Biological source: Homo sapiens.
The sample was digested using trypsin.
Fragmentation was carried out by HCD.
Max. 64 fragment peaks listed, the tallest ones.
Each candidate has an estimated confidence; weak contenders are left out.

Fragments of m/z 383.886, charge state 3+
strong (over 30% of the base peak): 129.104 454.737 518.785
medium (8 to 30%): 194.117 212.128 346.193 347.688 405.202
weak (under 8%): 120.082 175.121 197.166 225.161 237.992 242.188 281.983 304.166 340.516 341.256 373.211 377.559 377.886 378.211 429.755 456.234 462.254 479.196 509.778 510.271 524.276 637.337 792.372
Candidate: LKVDSFRER (confidence 99%)
Modifications: none | Calculated monoisotopic mass: 1148.6302 Da | Matched intensity: 67% | Cleavages seen: 6 of 8 | Source protein: Proteasome activator complex subunit 3 (PSME3, P61289) | Location: 13-21 | Species: Homo sapiens | Order not shown by the fragments: S5-R7
Ion assignments: 454.737 -> y7(2+); 518.785 -> y8(2+); 347.688 -> y5(2+); 405.202 -> y6(2+); 346.193 -> y8(3+); 242.188 -> b2; 378.211 -> precursor-NH3(3+); 510.271 -> y8-NH3(2+); 175.121 -> y1; 509.778 -> y8-H2O(2+); 377.886 -> precursor-H2O(3+); 120.082 -> imm. F; 341.256 -> b3; 304.166 -> y2; 225.161 -> b2-NH3; 792.372 -> y6-NH3